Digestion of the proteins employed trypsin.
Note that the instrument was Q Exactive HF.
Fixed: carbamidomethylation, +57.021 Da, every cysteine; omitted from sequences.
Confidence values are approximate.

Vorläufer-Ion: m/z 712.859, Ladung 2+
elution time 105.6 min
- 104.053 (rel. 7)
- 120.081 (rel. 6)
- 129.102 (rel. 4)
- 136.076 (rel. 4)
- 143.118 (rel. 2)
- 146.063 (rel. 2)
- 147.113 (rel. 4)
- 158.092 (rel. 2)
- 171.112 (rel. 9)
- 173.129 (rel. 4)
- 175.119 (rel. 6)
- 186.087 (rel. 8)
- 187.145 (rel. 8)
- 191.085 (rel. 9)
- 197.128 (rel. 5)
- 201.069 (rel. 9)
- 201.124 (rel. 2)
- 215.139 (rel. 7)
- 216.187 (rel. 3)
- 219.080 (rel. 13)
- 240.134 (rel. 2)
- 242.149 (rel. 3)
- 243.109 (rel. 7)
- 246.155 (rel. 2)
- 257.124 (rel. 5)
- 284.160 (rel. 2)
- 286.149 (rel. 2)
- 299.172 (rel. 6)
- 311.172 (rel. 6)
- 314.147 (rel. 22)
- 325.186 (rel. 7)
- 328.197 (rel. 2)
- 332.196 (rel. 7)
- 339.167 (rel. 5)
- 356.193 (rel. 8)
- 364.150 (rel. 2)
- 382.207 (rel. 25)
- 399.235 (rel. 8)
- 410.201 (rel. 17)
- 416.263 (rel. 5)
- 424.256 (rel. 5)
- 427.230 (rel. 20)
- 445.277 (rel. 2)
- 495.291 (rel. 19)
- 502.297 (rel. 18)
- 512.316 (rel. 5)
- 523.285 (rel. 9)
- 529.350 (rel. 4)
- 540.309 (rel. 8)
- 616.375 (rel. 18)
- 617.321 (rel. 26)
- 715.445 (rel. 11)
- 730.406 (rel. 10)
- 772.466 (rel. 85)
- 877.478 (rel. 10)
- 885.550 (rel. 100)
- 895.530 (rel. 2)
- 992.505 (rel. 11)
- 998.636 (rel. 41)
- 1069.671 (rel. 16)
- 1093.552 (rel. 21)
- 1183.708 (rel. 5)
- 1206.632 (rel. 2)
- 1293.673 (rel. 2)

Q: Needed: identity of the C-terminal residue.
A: K, lysine.

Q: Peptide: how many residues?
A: 13 residues long.

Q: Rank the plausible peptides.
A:
- MSITDFLN(+0.98)GLGQK (confidence 99%)

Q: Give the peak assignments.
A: 104.053 M immonium | 120.081 F immonium | 129.102 y1-H2O | 147.113 y1 | 191.085 a2 | 201.069 b2-H2O | 219.080 b2 | 299.172 LGQ internal | 332.196 y3 | 356.193 GLGQ internal | 364.150 TDF internal | 445.277 y4 | 502.297 y5 | 617.321 y6 | 730.406 y7 | 877.478 y8 | 992.505 y9 | 1093.552 y10 | 1206.632 y11 | 1293.673 y12